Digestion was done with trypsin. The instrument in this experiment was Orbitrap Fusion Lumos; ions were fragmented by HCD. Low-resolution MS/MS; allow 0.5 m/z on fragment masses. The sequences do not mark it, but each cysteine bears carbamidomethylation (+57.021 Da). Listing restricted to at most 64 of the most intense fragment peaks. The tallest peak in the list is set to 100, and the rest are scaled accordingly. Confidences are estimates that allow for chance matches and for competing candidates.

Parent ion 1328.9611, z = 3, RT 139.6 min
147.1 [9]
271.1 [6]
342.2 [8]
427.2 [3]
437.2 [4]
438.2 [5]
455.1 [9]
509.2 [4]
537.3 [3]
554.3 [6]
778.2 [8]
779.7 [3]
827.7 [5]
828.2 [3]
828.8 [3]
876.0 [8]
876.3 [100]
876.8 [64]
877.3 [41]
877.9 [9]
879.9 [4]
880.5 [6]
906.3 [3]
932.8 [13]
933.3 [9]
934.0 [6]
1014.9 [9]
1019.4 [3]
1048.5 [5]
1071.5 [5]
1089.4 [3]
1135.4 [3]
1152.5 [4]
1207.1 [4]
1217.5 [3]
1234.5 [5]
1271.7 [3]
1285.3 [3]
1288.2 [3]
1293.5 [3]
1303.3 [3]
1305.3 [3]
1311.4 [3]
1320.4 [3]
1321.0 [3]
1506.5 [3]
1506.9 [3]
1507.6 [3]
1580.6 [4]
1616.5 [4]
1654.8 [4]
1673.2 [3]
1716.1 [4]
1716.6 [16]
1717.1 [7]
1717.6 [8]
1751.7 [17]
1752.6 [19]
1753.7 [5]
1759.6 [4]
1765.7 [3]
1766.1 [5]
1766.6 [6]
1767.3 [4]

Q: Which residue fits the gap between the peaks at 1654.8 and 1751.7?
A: The gap is 96.9, which matches proline (P), residue mass 97.1.

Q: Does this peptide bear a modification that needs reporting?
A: The answer is yes: oxidation on M10.

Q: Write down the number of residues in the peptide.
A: Residues: 36.

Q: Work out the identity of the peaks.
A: 778.2 y6 | 906.3 y7 +K | 1048.5 y9 +AA | 1234.5 y11 +AD | 1654.8 y14 +PCY | 1751.7 y15 +P | 876.3 y15^2+ | 932.8 y16^2+ +L | 1014.9 y17^2+ +Y | 1673.2 y29^2+ | 1716.6 y30^2+ +S | 271.1 b3 +GVN | 342.2 b4 +A | 455.1 b5 +L | 554.3 b6 +V | 438.2 b5-NH3 | 537.3 b6-NH3 | 1752.6 y15 13C

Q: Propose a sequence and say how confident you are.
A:
1. GVNALVSDAM[Oxidation]QDDLQDGVLYLPPCYADAAKPEDVYR [99%]

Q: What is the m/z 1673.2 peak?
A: The m/z 1673.2 peak is y29^2+, meaning the last 29 residues (DAMQDDLQDGVLYLPPCYADAAKPEDVYR), charge 2+.

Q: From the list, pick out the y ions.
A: y6, y7, y9, y11, y14, y15, y16, y17, y29 and y30.